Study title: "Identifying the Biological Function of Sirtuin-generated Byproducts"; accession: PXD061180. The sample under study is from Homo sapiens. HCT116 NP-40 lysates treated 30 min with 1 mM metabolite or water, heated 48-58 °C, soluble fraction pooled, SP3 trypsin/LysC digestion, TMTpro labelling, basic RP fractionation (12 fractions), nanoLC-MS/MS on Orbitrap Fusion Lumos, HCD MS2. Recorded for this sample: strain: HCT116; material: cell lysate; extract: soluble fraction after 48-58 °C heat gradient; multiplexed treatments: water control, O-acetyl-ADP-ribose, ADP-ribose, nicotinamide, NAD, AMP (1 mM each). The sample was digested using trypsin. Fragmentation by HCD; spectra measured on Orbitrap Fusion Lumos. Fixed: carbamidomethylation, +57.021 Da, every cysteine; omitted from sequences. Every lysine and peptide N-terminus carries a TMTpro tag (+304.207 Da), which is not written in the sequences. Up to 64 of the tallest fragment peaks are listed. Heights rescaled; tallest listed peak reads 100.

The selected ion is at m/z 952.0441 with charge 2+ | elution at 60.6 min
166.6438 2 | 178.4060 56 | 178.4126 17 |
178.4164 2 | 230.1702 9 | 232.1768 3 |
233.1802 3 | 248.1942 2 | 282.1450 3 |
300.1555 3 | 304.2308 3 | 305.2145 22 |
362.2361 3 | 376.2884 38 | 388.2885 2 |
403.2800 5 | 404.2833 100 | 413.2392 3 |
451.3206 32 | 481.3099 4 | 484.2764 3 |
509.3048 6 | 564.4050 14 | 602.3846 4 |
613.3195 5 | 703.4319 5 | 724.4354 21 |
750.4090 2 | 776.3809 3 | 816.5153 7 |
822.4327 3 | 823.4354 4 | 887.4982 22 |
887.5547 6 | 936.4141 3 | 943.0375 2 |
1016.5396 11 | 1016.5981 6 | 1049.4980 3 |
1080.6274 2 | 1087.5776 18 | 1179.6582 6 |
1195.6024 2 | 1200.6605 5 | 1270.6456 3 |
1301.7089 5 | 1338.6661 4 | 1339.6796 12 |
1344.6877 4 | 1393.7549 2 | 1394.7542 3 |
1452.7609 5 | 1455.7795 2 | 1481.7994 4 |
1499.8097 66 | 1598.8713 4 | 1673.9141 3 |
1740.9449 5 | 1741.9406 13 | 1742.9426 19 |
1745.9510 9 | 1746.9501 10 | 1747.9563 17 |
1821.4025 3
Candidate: VPTTLAEYCIK
Estimated probability: 0.99
Molecular formula: C74[13C]14H145N15[15N]4O24S | Theoretical neutral mass: 1902.0782 Da | Precursor error: -2.4 ppm | Share of listed intensity explained: 64% | Backbone bonds with an ion: 9 of 10 | Protein: Ubiquitin-conjugating enzyme E2 R2 (UBE2R2, Q712K3) | Position in protein: 183-193 | Species: Homo sapiens | Observed mass: 1902.074 Da | Residues the ladder does not order: P2-T3
Labelled peaks:
451.3206  y1
564.4050  y2
724.4354  y3
887.4982  y4
1016.5396  y5
1087.5776  y6
1200.6605  y7
1301.7089  y8
1499.8097  y10
750.4090  y10++
404.2833  b1
602.3846  b3
703.4319  b4
816.5153  b5
887.5547  b6
1016.5981  b7
1179.6582  b8
1339.6796  b9
1452.7609  b10
1481.7994  y10-H2O
376.2884  a1
943.0375  precursor-H2O++
282.1450  internal PTT-H2O
300.1555  internal PTT
413.2392  internal PTTL
484.2764  internal PTTLA
613.3195  internal PTTLAE
305.2145  cleaved tag